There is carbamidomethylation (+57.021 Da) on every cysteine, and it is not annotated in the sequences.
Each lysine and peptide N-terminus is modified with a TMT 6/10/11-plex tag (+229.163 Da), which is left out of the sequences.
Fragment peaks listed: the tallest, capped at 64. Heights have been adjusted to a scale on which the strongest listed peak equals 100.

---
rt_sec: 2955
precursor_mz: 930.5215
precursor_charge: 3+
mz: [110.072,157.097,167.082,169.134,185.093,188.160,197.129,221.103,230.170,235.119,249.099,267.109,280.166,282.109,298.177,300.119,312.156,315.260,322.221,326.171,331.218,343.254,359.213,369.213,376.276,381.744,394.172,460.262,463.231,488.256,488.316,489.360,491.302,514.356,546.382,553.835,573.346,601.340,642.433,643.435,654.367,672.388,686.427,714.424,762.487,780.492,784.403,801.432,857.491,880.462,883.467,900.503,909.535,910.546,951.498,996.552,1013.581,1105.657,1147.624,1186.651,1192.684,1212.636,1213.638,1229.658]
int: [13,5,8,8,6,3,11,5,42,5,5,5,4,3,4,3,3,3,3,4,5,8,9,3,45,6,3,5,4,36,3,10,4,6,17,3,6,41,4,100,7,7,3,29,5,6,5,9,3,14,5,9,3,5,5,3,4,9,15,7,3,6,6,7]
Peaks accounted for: imm. H at 110.072, internal PS-CO at 157.097, internal PS-H2O at 167.082, internal PV-CO at 169.134, internal PS at 185.093, internal PV at 197.129, cleaved tag at 230.170, internal HP at 235.119, internal EH-H2O at 249.099, internal EH at 267.109, internal PSL-H2O at 280.166, internal DPS-H2O at 282.109, internal PSL at 298.177, internal DPS at 300.119, a1 at 315.260, y4++ at 322.221, internal PVE at 326.171, b1 at 343.254, internal PSLA at 369.213, y1 at 376.276, internal PVEH at 463.231, y2 at 489.360, y3 at 546.382, y4 at 643.435, b4 at 672.388, y5 at 780.492, b5-NH3 at 784.403, b5 at 801.432, b6-NH3 at 883.467, b6 at 900.503, y6 at 909.535, b7-NH3 at 996.552, b7 at 1013.581, y8 at 1105.657, y9 at 1192.684, b9-NH3 at 1212.636, b9-NH3 isotope at 1213.638, b9 at 1229.658
Putative peptide: LGR(cit)DEVLTDPSLASPVEHPGLK (prob. 60%); something else (prob. 40%)
Precursor neutral mass: 2788.543 Da

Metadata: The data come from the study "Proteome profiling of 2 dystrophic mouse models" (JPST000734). Source organism: Mus musculus. Recorded for this sample: strain: C57BL/6 background; material: tibialis anterior muscle; health: mixed: healthy and Duchenne muscular dystrophy models; time: 80 weeks of age; multiplexed genotypes: wild type, mdx, mdx52 (3 mice each); fraction: IEF fraction 31. Enzymatic digestion was performed using trypsin. Which instrument and fragmentation? Q Exactive and HCD.